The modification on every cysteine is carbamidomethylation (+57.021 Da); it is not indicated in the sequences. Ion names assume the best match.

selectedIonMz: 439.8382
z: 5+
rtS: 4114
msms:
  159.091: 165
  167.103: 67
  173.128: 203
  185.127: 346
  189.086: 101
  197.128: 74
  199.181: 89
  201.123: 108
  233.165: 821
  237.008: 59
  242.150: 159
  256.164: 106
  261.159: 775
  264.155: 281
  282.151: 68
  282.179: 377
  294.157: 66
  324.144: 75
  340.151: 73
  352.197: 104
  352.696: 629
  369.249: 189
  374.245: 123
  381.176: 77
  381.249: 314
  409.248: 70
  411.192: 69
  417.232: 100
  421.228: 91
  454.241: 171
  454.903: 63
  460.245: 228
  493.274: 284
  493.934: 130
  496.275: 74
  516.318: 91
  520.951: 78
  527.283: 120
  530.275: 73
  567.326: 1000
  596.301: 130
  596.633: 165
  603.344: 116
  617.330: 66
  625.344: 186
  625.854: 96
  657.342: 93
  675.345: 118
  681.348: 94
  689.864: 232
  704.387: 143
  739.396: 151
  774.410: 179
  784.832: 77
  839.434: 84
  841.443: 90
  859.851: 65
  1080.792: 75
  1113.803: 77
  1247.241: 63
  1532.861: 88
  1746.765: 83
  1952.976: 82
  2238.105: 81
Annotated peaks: {"185.127": "y1", "282.179": "y2", "381.249": "y3", "567.326": "y4", "704.387": "y5", "352.696": "y5²⁺", "841.443": "y6", "421.228": "y6²⁺", "625.344": "y9²⁺", "417.232": "y9³⁺", "689.864": "y10²⁺", "460.245": "y10³⁺", "739.396": "y11²⁺", "493.274": "y11³⁺", "261.159": "b2", "374.245": "b3", "617.330": "b5", "681.348": "y10-NH3²⁺", "233.165": "a2", "173.128": "int. TV-CO", "197.128": "int. VP", "201.123": "int. TV", "242.150": "int. LQ", "324.144": "int. HW", "159.091": "imm(W)"}
Peptide matches:
1) FLLQDTVELR[Label:13C(6)15N(4)]EHHWVPR[Label:13C(6)15N(4)] - 99%
Modifications: a heavy SILAC label on R10 and a heavy SILAC label on R17
Calculated monoisotopic mass: 2194.1550 Da
Matched intensity: 64%
Cleavages seen: 12 of 16
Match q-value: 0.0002
Species: Homo sapiens
Residues whose order the peaks leave open: F1-L2, Q4-D5, L9-E11

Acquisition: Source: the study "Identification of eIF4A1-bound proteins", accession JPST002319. In terms of species, the sample is from Homo sapiens. The sample: strain: HEK293; material: cells; extract: streptavidin pulldown; silac mix: light naive cells vs heavy SBP-tagged eIF4A1-expressing cells. Proteins were proteolysed with trypsin. Which instrument? Q Exactive.